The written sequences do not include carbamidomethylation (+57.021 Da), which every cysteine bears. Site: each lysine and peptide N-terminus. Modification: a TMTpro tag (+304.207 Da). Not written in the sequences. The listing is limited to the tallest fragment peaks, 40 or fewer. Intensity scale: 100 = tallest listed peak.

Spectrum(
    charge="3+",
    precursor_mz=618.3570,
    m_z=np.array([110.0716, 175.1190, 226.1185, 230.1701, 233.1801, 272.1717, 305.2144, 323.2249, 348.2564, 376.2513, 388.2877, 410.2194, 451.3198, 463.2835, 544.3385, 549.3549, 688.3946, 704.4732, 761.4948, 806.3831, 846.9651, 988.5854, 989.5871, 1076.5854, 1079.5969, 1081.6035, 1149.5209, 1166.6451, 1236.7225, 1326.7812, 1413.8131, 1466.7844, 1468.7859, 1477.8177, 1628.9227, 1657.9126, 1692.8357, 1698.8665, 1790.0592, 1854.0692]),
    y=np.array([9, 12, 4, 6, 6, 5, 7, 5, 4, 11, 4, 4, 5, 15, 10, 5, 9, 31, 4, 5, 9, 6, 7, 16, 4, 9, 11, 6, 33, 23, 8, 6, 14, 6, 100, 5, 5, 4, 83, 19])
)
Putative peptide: ASPQIGGSM[+15.9949]KPR (near certain)
Molecular formula: C67[13C]14H139N19[15N]4O23S; Mass error: +0.3 ppm; Source protein: Zinc finger C2HC domain-containing protein 1A (ZC2HC1A, A0A9F2R6A5); Position in protein: 220-231; Protein's organism: Python bivittatus; Neutral mass: 1852.049 Da
Ion assignments: 175.1190 y_1; 272.1717 y_2; 704.4732 y_3; 1477.8177 y_11; 376.2513 b_1; 463.2835 b_2; 688.3946 b_4; 988.5854 y_7-CH4SO; 1326.7812 y_10-CH4SO; 1413.8131 y_11-CH4SO; 348.2564 a_1; 305.2144 cleaved tag; 989.5871 y_7-CH4SO isotope

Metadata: The biological source of the sample is Python bivittatus. Experimental condition: material: heart ventricle tissue; mixed: pooled feeding timepoints (TMT multiplex). The protein sample was treated with trypsin for digestion. Instrument of acquisition: Q Exactive HF-X. The software merged each recognised isotope cluster into one peak at charge 1.